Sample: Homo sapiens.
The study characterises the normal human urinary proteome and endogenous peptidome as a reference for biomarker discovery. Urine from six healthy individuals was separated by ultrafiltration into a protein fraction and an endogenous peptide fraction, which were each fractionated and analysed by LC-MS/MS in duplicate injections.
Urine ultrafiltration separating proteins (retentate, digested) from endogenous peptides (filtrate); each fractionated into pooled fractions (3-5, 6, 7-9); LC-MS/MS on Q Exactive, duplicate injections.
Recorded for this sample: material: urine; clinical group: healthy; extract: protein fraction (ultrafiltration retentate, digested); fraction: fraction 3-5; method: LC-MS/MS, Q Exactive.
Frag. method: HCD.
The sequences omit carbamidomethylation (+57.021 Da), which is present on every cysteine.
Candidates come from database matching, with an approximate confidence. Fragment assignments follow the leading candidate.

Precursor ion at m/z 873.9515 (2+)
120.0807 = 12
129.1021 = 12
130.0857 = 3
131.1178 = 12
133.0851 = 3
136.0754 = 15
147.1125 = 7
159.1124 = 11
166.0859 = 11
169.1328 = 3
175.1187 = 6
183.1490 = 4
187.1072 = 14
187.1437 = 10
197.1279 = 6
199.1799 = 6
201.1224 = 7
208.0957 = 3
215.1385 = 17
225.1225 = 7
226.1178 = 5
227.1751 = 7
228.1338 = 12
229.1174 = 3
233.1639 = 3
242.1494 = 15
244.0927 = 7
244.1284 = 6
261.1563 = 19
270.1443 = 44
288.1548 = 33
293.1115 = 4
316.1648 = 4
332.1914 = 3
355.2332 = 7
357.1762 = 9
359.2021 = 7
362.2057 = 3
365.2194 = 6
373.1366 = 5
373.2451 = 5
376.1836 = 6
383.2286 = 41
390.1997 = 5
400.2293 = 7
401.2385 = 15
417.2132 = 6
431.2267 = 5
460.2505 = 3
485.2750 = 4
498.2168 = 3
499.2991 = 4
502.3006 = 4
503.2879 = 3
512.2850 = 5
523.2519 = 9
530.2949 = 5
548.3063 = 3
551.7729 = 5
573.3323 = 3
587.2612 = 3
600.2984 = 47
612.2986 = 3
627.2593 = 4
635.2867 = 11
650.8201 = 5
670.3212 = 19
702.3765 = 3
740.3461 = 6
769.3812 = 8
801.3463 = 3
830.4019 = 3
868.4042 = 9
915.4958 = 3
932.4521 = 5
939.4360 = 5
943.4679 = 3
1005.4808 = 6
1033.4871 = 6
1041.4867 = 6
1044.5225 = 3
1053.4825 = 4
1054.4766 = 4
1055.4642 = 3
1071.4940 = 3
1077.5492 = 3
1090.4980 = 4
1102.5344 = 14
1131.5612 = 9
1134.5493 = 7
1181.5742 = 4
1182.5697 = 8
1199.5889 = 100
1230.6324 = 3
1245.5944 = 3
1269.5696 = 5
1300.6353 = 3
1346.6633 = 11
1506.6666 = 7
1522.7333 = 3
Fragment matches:
y(1) 147.11
y(2) 261.16
y(3) 332.19
y(4) 460.25
y(5) 573.33
y(6) 702.38
y(9) 1005.48
y(10) 1102.53
y(10)^2 551.77
y(11) 1199.59
y(11)^2 600.30
y(12) 1346.66
b(2) 187.11
b(3) 288.15
b(4) 401.24
b(5) 548.31
y(1)-H2O 129.10
y(1)-NH3 130.09
y(2)-NH3 244.13
y(11)-H2O 1181.57
y(11)-NH3 1182.57
b(3)-H2O 270.14
b(4)-H2O 383.23
b(5)-H2O 530.29
a(2) 159.11
a(4) 373.25
internal TL-CO 187.14
internal TL-H2O 197.13
internal VT 201.12
internal TL 215.14
internal LQ 242.15
internal TLF 362.21
internal PPSSE 498.22
internal PPSSEE 627.26
Imm-F 120.08
Peptide: SVTLFPPSSEELQANK, very high, 99%
PTMs: none
Chemical formula: C77H123N19O27
Calculated mass: 1745.8836 Da
Mass error: +2.8 ppm
Explained intensity: 58%
Cleavages seen: 12 of 15
Neutral mass: 1745.888 Da
Stretches of unproven order: S1-V2, S8-E10